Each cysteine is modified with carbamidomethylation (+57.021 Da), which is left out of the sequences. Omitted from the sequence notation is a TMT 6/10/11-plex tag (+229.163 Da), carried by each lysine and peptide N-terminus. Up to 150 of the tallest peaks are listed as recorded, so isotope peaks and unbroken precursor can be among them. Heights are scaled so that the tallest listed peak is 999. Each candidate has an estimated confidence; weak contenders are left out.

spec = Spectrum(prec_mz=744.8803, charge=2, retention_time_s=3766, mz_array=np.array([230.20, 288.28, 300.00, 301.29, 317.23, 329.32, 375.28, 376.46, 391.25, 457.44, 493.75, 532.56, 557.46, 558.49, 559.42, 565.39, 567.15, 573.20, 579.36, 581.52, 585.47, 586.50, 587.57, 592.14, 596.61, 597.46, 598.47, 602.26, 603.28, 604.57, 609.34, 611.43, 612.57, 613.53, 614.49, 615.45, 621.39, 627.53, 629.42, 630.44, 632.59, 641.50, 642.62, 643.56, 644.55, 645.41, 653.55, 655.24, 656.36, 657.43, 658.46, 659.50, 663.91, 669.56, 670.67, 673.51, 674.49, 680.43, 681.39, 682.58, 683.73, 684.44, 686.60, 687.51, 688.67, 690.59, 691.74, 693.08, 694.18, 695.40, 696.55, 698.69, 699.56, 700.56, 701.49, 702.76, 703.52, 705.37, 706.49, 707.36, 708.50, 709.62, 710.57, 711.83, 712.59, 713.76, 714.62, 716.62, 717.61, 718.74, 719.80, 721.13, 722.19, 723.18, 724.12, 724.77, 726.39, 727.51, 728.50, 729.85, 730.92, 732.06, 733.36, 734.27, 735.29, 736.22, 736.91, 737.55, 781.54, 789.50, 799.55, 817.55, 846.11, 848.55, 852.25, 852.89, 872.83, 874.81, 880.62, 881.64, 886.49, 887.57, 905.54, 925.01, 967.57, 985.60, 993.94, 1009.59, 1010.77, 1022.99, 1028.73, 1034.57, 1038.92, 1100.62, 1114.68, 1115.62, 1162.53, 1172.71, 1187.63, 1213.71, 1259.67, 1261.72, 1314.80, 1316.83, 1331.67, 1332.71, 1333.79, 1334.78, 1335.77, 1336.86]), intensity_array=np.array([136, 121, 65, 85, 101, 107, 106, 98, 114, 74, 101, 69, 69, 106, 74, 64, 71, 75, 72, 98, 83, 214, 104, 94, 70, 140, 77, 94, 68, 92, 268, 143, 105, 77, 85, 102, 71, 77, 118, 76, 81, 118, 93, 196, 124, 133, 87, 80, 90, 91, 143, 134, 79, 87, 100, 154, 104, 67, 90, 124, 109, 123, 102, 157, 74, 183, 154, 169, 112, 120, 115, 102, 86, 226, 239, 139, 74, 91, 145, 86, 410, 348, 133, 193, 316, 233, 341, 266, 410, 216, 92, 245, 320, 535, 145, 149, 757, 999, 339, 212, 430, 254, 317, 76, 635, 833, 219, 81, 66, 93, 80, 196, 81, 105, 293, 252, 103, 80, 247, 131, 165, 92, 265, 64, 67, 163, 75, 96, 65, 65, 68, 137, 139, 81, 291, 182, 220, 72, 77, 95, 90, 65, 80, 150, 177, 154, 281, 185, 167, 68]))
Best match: SYEYNVEVTR
Confidence in the match: 90%
Competing matches: n/a
Elemental formula: C63[13C]4H102N15[15N]O22
Calculated monoisotopic mass: 1487.7459 Da
Share of listed intensity explained: 16%
Bond coverage: 9 of 9
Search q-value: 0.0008
From protein: Fructose-1,6-bisphosphate aldolase (cbbA, Q8VW88)
Residues: 117-126
Observed mass: 1487.746 Da
Specificity: one end was not made by the enzyme
Order taken from the database: none
Fragment matches:
| m/z | ion |
|---|---|
| 375.28 | y3 |
| 717.61 | y6 |
| 880.62 | y7 |
| 1009.59 | y8 |
| 1172.71 | y9 |
| 317.23 | b1 |
| 609.34 | b3 |
| 886.49 | b5 |
| 985.60 | b6 |
| 1114.68 | b7 |
| 1213.71 | b8 |
| 1314.80 | b9 |
| 967.57 | b6-H2O |
| 581.52 | a3 |
| 736.22 | p-H2O++ |
| 718.74 | y6 isotope |
| 881.64 | y7 isotope |
| 887.57 | b5 isotope |
| 1010.77 | y8 isotope |
| 1115.62 | b7 isotope |

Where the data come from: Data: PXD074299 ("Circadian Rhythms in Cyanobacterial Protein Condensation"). Material from Synechococcus elongatus PCC 7942 = FACHB-805 was analysed. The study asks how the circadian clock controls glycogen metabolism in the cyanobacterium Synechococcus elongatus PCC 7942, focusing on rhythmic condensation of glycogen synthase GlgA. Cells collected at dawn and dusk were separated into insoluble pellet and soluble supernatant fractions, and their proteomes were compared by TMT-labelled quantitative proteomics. Sample conditions: strain: PCC 7942; time: dawn; extract: insoluble pellet fraction. For digestion, trypsin was used. Peptides were fragmented with CID and the spectra were recorded on Orbitrap Fusion Lumos. The fragment scans are low resolution (about ±0.5 m/z).